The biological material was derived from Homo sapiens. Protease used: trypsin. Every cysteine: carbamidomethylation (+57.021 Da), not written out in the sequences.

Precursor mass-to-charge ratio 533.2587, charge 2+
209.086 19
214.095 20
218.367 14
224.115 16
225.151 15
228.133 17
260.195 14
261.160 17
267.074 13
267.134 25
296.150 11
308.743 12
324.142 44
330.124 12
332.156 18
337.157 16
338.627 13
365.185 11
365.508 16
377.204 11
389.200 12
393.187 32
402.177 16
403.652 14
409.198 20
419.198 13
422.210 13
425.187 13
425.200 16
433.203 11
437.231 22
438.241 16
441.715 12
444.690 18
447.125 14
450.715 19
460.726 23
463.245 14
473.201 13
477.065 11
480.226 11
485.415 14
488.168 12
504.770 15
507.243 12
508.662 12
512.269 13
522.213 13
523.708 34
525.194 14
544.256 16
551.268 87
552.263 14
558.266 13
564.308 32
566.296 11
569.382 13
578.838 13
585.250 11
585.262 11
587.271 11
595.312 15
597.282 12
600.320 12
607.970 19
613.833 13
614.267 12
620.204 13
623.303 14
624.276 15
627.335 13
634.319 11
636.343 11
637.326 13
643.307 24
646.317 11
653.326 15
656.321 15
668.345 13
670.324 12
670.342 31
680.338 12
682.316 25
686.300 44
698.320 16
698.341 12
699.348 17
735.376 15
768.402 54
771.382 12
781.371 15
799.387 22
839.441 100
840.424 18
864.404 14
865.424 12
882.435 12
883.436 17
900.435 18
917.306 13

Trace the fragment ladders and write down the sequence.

The neutral mass calculated from the precursor m/z 533.2587 and charge 2+ is 1064.503 Da.

b ions read from the N-terminal end; the starting point is a proton (1.007):
b2 324.142: +323.135 = a gap (could be H + W, in either order)
b3 437.231: +113.089 = L/I
b4 551.268: +114.037 = N
b5 698.341: +147.073 = F
b6 799.387: +101.046 = T
b7 900.435: +101.048 = T
Step from the last b ion to MH+ less water: 147.06 = F

The steps fix [gap 323.135]LNFTTF, where a mass stands for residues that they leave open. L = Leu or Ile.

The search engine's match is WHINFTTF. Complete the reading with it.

Gap 323.135 -> WH (323.138)
The whole peptide comes to 1064.508 Da, against 1064.503 measured.

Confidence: probable, 95%
Labelled peaks: 551.268 (b4); 324.142 (b2); 670.342 (a5); 267.134 (y2); 437.231 (b3); 799.387 (b6); 450.715 (b7^2); 900.435 (b7); 781.371 (b6-H2O); 882.435 (b7-H2O); 441.715 (b7-H2O^2); 680.338 (b5-H2O); 698.341 (b5); 296.150 (a2)